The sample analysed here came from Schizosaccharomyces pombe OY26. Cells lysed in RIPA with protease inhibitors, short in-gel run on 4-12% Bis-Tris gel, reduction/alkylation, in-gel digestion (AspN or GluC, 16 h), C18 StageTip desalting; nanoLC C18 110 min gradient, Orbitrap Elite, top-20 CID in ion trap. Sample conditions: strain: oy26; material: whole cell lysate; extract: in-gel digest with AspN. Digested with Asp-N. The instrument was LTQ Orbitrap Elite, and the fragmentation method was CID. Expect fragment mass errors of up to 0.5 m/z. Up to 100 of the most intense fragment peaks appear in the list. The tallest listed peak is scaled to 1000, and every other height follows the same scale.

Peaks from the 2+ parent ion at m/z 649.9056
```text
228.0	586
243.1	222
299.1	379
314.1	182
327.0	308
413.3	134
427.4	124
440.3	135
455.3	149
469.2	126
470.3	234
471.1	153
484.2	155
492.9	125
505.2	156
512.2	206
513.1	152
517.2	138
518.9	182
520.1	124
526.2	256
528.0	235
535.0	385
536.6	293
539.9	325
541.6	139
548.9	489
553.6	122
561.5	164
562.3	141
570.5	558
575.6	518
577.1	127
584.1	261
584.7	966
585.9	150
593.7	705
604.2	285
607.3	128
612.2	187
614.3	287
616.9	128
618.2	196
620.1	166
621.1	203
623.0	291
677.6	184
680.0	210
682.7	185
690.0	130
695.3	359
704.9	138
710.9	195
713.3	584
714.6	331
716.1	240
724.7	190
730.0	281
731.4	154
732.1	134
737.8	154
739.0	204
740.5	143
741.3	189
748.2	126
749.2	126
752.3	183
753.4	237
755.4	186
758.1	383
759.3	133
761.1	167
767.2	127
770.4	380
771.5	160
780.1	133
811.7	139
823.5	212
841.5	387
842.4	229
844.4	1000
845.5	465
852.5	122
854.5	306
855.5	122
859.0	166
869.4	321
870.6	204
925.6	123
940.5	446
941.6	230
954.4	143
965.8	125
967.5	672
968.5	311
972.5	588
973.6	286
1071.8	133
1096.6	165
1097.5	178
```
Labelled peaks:
- 844.4: y8
- 972.5: y9
- 614.3: y12 2+
- 228.0: b3
- 327.0: b4
- 455.3: b5
- 512.2: b6
- 741.3: b8
- 854.5: b9
- 967.5: b10
- 1096.6: b11
- 548.9: b11 2+
- 314.1: y3-H2O
- 299.1: a4
- 845.5: y8 M+1
- 855.5: b9 M+1
- 968.5: b10 M+1
- 973.6: y9 M+1
Rank 1: AGVVKGKTLLEAI
Confidence: very high
Other candidates: none
Modified residues: none
Precursor mass error: -0.2 ppm
Intensity explained: 27%
Cleavages seen: 9 of 12
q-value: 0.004
Measured neutral mass: 1297.797 Da
Cleavage: one end was not made by the enzyme